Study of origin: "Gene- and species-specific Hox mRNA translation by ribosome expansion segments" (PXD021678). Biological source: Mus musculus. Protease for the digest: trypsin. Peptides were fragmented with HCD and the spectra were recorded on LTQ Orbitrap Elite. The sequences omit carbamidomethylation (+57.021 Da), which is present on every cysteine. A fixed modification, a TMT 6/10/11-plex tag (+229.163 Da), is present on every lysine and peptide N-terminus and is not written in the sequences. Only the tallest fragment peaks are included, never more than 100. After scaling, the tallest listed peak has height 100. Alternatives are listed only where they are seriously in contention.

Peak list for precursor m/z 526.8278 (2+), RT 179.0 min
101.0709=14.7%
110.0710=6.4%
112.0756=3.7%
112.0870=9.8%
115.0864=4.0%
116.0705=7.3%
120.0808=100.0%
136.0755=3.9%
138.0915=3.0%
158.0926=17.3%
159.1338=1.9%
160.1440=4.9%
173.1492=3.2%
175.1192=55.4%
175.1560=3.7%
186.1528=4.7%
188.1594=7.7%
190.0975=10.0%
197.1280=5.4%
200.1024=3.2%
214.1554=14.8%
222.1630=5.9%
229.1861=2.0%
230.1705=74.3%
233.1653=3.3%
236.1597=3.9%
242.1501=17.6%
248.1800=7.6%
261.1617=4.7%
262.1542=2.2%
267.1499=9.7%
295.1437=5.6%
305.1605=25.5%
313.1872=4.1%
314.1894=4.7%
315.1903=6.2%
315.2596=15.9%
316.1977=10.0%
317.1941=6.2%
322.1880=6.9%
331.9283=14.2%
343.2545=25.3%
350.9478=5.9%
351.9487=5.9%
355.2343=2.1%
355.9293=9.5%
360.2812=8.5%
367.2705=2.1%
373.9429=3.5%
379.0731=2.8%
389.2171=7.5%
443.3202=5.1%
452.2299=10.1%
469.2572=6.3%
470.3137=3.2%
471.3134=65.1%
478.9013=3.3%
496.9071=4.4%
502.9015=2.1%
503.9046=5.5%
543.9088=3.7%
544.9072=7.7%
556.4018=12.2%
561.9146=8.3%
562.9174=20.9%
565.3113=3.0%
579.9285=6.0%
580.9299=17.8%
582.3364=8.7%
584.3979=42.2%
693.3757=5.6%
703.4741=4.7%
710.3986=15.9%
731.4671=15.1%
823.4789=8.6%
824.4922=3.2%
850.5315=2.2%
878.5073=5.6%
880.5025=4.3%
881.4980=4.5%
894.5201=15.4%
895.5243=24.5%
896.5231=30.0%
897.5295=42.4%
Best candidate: AGILFFR
Match confidence: more likely than not
Neutral mass: 1051.641 Da
Labelled peaks: [(112.0870, "immonium R-NH3"), (120.0808, "immonium F"), (158.0926, "y1-NH3+"), (175.1192, "y1+"), (230.1705, "tag ion"), (305.1605, "y2-NH3+"), (322.1880, "y2+"), (443.3202, "a3+"), (452.2299, "y3-NH3+"), (469.2572, "y3+"), (471.3134, "b3+"), (556.4018, "a4+"), (565.3113, "y4-NH3+"), (582.3364, "y4+"), (584.3979, "b4+"), (703.4741, "a5+"), (731.4671, "b5+")]